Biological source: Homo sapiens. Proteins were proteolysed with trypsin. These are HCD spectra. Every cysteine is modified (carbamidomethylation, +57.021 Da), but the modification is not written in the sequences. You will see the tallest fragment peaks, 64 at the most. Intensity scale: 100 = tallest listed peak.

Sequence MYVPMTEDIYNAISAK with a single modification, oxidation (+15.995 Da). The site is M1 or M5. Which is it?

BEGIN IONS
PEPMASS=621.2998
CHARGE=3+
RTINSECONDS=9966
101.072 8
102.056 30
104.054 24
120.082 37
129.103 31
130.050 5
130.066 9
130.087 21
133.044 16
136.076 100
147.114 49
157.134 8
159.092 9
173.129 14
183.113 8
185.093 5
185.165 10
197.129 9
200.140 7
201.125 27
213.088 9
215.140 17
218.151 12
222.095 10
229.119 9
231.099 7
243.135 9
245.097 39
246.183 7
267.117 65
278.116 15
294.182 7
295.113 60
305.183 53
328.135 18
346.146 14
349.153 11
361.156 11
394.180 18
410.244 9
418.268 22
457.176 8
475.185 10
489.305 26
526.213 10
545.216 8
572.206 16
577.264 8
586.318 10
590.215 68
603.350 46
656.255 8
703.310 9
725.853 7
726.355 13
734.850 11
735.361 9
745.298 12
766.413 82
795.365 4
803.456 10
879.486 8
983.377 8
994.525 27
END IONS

On the basis of b2 at 295.113, b3 at 394.180 and y13²⁺ at 734.850, the site that fits is M5, not M1. Site: M5. Peptide: MYVPM(ox)TEDIYNAISAK.

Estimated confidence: 99%
Fragment assignments: 102.056 [imm(E)], 104.054 [imm(M)], 129.103 [y1-H2O], 130.087 [y1-NH3], 136.076 [imm(Y)], 147.114 [y1], 197.129 [VP internal], 200.140 [y2-H2O], 201.125 [y2-NH3], 213.088 [TE-H2O internal], 218.151 [y2], 229.119 [DI internal], 231.099 [TE internal], 245.097 [PM(ox) internal], 267.117 [a2], 278.116 [YN internal], 295.113 [b2], 305.183 [y3], 328.135 [PM(ox)T-H2O internal], 346.146 [PM(ox)T internal], 349.153 [YNA internal], 394.180 [b3], 418.268 [y4], 475.185 [PM(ox)TE internal], 489.305 [y5], 586.318 [y6-NH3], 590.215 [PM(ox)TED internal], 603.350 [y6], 725.853 [y13-H2O²⁺], 734.850 [y13²⁺], 766.413 [y7], 994.525 [y9]